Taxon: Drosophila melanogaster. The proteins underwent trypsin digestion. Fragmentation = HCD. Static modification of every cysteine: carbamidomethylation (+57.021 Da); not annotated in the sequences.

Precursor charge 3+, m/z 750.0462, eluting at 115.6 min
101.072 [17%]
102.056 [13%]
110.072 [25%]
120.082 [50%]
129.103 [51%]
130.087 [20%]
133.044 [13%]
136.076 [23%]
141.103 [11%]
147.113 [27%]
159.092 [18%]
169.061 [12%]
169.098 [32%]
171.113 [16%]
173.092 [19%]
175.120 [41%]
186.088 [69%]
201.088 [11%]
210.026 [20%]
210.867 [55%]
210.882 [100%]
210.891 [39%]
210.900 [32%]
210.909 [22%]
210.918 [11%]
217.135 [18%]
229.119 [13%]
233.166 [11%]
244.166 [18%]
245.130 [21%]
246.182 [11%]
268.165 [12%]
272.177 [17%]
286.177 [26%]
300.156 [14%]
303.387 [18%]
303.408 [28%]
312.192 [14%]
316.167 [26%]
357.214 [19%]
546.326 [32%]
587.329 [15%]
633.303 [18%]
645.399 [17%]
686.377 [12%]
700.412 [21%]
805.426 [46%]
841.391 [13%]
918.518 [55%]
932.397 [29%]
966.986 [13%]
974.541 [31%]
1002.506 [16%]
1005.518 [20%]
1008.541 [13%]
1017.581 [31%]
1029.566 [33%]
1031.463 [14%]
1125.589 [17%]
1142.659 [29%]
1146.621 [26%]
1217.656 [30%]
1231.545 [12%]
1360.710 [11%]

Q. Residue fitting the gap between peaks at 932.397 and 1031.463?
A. The residue mass of valine (V) is 99.068, which matches the gap of 99.066.

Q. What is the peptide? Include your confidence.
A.
- FPAVGGNECVAEVICVGDKVK (0.99)

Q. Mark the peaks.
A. 102.056: E immonium; 120.082: F immonium; 129.103: y1-H2O; 130.087: y1-NH3; 133.044: C(cam) immonium; 147.113: y1; 217.135: a2; 245.130: b2; 246.182: y2; 268.165: internal PAV; 300.156: internal VAE; 316.167: b3; 546.326: y5; 645.399: y6; 805.426: y7; 918.518: y8; 932.397: b9; 966.986: y18++; 1002.506: y19++; 1017.581: y9; 1031.463: b10; 1146.621: y10; 1217.656: y11; 1231.545: b12

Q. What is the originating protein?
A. Enoyl-[acyl-carrier-protein] reductase, mitochondrial (Mecr, Q9V6U9), residues 80 to 100; number of other genes with the same peptide: 1.

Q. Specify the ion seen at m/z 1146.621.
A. Peak at m/z 1146.621, assigned y10: the last 10 residues (EVICVGDKVK), charge 1+.

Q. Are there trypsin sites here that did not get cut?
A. 1 in total, after K19.

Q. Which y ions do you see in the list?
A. y1, y2, y5, y6, y7, y8, y9, y10, y11, y18 and y19.